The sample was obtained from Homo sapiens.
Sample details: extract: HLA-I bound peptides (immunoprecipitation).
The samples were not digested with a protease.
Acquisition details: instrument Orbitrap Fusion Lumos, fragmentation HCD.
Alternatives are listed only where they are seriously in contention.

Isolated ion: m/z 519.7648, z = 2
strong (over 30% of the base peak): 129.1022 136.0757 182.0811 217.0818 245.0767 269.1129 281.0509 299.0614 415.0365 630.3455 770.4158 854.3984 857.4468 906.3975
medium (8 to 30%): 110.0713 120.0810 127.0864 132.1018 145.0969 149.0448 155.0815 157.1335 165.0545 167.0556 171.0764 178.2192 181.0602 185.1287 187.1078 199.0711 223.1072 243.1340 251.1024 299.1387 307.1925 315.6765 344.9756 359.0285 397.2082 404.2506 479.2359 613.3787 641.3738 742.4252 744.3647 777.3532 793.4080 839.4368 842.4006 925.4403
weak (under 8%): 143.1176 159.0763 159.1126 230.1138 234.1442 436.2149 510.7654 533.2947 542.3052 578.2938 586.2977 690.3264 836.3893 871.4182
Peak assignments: 182.08 is y(1), 269.11 is y(2), 854.40 is y(7), 925.44 is y(8), 185.13 is b(2), 542.31 is b(5), 641.37 is b(6), 770.42 is b(7), 857.45 is b(8), 251.10 is y(2)-H2O, 836.39 is y(7)-H2O, 839.44 is b(8)-H2O, 157.13 is a(2), 613.38 is a(6), 742.43 is a(7), 136.08 is Imm-Y
Rank 1: LASRNVESY
Estimated confidence: confident, 99%
Could also be: none close
Molecular formula: C44H71N13O16; Calculated mass: 1037.5142 Da; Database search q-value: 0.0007; Protein: Dolichyl-diphosphooligosaccharide--protein glycosyltransferase subunit 1 (RPN1, P04843); Location: 177-185